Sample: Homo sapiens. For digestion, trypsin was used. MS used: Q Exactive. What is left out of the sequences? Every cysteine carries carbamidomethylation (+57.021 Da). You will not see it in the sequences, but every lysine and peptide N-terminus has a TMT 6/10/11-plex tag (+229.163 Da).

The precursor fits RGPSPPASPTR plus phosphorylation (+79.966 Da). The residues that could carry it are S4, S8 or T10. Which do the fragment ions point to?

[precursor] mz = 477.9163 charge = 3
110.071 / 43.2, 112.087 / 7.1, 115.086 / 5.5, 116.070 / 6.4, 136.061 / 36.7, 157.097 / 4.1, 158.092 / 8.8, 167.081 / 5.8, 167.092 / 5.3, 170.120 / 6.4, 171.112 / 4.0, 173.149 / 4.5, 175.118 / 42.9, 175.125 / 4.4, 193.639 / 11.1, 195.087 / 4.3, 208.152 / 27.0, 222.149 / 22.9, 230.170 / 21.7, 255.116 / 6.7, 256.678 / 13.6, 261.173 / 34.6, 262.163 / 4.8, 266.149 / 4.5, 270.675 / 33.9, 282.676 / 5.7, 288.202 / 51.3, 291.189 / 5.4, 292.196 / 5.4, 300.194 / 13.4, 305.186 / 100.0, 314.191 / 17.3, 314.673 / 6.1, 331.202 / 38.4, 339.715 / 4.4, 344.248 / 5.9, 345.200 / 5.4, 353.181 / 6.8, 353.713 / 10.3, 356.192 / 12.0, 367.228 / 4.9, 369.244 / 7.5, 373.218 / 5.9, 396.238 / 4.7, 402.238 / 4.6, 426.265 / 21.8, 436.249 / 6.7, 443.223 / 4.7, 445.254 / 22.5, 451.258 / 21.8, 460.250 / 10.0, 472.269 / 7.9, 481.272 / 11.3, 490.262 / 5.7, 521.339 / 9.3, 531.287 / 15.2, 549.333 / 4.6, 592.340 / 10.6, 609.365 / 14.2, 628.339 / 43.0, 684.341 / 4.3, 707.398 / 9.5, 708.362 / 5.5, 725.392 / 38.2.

Fits S4, not S8: y5 at 531.287, y6 at 628.339 and y7 at 725.392. Fits S4, not T10: y5 at 531.287, y6 at 628.339 and y7 at 725.392. The site of modification is S4; the peptide is RGPS(+79.97)PPASPTR.

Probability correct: 0.99
Fragment annotation: imm(R-NH3) 112.087; y1-NH3 158.092; y1 175.118; b1²⁺ 193.639; b2²⁺ 222.149; whole tag 230.170; b3-NH3²⁺ 262.163; y5²⁺ 266.149; b3²⁺ 270.675; b4-H3PO4²⁺ 305.186; y6²⁺ 314.673; int. PPAS 353.181; b5-H3PO4²⁺ 353.713; y3-NH3 356.192; y3 373.218; b6-H3PO4²⁺ 402.238; b2-NH3 426.265; y4-NH3 443.223; precursor-H3PO4³⁺ 445.254; y4 460.250; b8-H3PO4²⁺ 481.272; y5 531.287; b4-H3PO4 609.365; y6 628.339; y7-NH3 708.362; y7 725.392